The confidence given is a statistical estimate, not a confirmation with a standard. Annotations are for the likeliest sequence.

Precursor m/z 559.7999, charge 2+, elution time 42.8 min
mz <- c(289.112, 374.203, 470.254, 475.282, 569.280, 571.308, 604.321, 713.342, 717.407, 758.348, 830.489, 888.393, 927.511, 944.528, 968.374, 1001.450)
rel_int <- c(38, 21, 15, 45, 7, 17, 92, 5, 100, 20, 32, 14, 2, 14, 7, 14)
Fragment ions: 475.282 (y4), 604.321 (y5 +E), 717.407 (y6 +L), 830.489 (y7 +L), 944.528 (y8 +N), 289.112 (b3 +SSN), 927.511 (y8-NH3), 470.254 (int NLLE)
Match: SSNLLETNLK (99%)
Mods: none | Molecular formula: C47H83N13O18 | Theoretical neutral mass: 1117.5979 Da | Precursor mass error: -11.3 ppm | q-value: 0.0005 | Precursor neutral mass: 1117.585 Da

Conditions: Organism: Neocapritermes taracua. Purified BP76 reduced with TCEP, alkylated with chloroacetamide, digested with LysC then trypsin; nanoLC on C18 (5–35% ACN, 35 min) coupled to timsTOF SCP, positive-mode DDA PASEF. Experimental condition: material: purified blue laccase BP76 protein; extract: LysC and trypsin digest. enzyme=trypsin. MS used: timsTOF SCP.